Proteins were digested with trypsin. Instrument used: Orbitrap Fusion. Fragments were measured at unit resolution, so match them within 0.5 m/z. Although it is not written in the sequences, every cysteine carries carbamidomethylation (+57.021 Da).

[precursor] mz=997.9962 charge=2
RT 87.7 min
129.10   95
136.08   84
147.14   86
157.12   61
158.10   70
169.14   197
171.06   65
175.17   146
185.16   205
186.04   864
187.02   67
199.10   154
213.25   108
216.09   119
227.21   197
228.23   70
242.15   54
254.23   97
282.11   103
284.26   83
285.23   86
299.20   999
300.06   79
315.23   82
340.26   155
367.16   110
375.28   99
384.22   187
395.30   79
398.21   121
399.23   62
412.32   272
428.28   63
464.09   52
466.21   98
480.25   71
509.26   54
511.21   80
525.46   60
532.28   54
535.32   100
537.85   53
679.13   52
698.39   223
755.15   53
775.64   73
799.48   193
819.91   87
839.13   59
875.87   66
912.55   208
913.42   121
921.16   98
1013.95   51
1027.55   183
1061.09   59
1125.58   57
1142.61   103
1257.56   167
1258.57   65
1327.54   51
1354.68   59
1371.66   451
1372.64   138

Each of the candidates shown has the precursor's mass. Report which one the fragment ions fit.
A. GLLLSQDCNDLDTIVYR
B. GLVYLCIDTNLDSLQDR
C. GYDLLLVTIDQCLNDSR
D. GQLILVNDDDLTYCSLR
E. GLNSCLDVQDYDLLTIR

Best fit: D

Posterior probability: 99%
Ions assigned:
136.08: imm(Y)
157.12: y1-H2O
169.14: b2-NH3
175.17: y1
186.04: b2
282.11: b3-NH3
299.20: b3
375.28: y3
384.22: a4
395.30: b4-NH3
412.32: b4
525.46: b5
535.32: y4
698.39: y5
799.48: y6
912.55: y7
913.42: y7 13C
1027.55: y8
1125.58: y9-NH3
1142.61: y9
1257.56: y10
1258.57: y10 13C
1354.68: y11-NH3
1371.66: y11
1372.64: y11 13C